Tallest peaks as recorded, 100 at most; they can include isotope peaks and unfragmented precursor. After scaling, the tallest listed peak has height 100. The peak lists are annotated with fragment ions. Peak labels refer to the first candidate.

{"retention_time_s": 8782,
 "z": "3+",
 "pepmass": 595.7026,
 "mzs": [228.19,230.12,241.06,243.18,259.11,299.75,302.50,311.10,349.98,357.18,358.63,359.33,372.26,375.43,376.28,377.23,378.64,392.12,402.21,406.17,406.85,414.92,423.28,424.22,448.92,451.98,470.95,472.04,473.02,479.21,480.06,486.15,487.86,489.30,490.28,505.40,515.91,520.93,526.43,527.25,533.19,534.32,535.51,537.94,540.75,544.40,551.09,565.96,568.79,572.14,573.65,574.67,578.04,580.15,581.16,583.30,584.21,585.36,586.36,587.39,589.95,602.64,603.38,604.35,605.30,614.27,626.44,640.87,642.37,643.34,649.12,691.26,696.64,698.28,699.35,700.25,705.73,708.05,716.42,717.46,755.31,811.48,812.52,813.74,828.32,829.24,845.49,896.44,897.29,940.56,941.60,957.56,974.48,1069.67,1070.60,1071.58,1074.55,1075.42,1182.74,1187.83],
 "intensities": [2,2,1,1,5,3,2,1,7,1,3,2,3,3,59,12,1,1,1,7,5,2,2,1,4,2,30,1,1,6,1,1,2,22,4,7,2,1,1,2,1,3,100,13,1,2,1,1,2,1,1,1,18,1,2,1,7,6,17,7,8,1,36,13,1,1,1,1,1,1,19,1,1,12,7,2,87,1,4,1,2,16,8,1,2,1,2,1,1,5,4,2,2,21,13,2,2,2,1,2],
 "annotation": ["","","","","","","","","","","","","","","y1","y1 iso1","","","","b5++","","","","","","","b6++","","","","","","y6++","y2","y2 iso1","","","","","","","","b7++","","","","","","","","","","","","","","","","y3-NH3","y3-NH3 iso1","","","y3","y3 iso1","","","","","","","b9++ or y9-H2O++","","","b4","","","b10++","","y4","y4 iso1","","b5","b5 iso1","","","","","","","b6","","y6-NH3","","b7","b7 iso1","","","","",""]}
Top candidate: [TMT6plex]-IQNLLEEINLK[TMT6plex] (prob. 99%)
PTMs: a TMT 6/10/11-plex tag on the N-terminus and a TMT 6/10/11-plex tag on K11; Precursor error: +2.6 ppm; Matched intensity: 72%; Cleavages seen: 7 of 10; Protein: Calmodulin A (PAPYR_734, A0ABQ8UX78)

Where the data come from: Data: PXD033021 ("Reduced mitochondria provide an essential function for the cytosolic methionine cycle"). The specimen is from Paratrimastix pyriformis. Experimental condition: material: cells; tmt channels: differential centrifugation subcellular fractions (LOPIT). Enzyme: trypsin. The peptide ions were fragmented by CID; the mass spectrometer was Orbitrap Fusion. The fragment scans are low resolution (about ±0.5 m/z).